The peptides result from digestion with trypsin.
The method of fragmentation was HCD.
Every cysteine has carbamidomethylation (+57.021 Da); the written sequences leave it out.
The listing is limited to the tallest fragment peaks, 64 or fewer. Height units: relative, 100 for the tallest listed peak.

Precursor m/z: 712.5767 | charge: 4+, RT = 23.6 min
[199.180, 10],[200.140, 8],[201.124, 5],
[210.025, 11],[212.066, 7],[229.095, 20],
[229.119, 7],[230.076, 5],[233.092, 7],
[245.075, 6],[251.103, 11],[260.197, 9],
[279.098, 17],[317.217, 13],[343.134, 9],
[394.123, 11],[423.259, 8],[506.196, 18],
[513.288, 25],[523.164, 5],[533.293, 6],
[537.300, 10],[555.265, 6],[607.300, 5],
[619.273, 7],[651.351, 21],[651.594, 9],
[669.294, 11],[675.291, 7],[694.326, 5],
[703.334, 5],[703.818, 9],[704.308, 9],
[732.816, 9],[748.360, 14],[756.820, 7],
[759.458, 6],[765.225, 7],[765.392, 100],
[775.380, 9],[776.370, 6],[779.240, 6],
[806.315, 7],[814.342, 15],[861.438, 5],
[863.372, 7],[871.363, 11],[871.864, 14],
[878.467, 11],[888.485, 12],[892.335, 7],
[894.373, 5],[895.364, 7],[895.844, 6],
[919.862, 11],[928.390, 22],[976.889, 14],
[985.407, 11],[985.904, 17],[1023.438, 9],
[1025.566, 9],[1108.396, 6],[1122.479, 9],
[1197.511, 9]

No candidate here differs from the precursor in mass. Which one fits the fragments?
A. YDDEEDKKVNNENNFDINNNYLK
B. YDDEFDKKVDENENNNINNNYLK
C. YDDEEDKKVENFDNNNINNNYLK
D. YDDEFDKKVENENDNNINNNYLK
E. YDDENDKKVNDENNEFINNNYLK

Answer C: YDDEEDKKVENFDNNNINNNYLK. A count of matched b and y ions gives 13 for A, 14 for B, 17 for C, 14 for D and 11 for E.

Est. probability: 99%
Peak assignments: VE-CO internal = 201.124, NN internal = 229.095, VE internal = 229.119, DN internal = 230.076, DE internal = 245.075, a2 = 251.103, y2 = 260.197, b2 = 279.098, NNN internal = 343.134, b3 = 394.123, y3 = 423.259, NNNY internal = 506.196, b4 = 523.164, y4 = 537.300, y5 = 651.351, y6-NH3 = 748.360, b12(2+) = 756.820, y6 = 765.392, b13(2+) = 814.342, y7-NH3 = 861.438, b21(3+) = 863.372, b14(2+) = 871.363, b14(2+) M+1 = 871.864, y7 = 878.467, b15-NH3(2+) = 919.862, b15(2+) = 928.390, b16-NH3(2+) = 976.889, b16(2+) = 985.407, b16(2+) M+1 = 985.904, b8 = 1023.438, b9 = 1122.479